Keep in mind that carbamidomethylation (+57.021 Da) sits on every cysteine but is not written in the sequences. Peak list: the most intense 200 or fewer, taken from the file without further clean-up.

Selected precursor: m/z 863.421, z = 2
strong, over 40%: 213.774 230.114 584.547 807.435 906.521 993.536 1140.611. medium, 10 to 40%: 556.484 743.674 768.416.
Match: TPEEEFSVGDK[Lactyl]LFR
Reliability: doubtful, 35%
Runners-up: n/a
Measured neutral mass: 1724.827 Da
Fragment assignments:
807.44 y6+
993.54 y8+
1140.61 y9+
906.52 y7+

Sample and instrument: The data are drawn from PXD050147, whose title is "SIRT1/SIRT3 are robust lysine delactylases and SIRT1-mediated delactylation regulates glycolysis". The biological source of the sample is Homo sapiens. Sample details: strain: HepG2; material: cells; health: hepatoblastoma; genotype: wild type; extract: lysine lactylation peptide enrichment (pan anti-Kla). Protein digestion was performed with trypsin. Instrument: Q Exactive HF; fragmentation: HCD.